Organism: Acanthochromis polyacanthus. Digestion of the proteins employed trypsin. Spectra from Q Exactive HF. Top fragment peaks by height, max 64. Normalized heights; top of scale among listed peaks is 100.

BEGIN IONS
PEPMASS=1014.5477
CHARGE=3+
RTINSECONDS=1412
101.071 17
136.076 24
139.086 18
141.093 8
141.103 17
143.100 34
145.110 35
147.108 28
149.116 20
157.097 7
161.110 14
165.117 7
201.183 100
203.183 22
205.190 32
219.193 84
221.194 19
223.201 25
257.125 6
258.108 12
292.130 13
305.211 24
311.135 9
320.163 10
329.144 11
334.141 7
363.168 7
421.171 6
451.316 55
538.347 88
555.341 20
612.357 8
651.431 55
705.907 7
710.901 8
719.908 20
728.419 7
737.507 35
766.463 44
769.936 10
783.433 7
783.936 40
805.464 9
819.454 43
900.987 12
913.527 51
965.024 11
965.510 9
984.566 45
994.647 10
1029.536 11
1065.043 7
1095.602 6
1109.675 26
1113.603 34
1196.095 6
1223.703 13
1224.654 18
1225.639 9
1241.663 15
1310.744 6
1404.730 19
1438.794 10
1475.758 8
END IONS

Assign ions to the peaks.
imm. Q at 101.071, imm. Y at 136.076, int(QQ) at 257.125, int(QE) at 258.108, int(YQ) at 292.130, cleaved tag at 305.211, int(VDN) at 329.144, int(AFD) at 334.141, int(QAY) at 363.168, int(YQE) at 421.171, y1 at 451.316, y2 at 538.347, b5++ at 555.341, b6++ at 612.357, y3 at 651.431, b8-H2O++ at 710.901, b8++ at 719.908, b1 at 737.507, y4 at 766.463, b9++ at 783.936, b10++ at 819.454, b11++ at 900.987, y5 at 913.527, b12++ at 965.024, y6 at 984.566, b4 at 994.647, b13++ at 1029.536, b14++ at 1065.043, y7-H2O at 1095.602, b5 at 1109.675, y7 at 1113.603, b16++ at 1196.095, b6 at 1223.703, y8-NH3 at 1224.654, y8 at 1241.663, b7 at 1310.744, y9 at 1404.730, b8 at 1438.794, y10 at 1475.758

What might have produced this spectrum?
  (+304.21)-K(+304.21)GTVDNSQQAYQEAFDISK(+304.21), probability 99%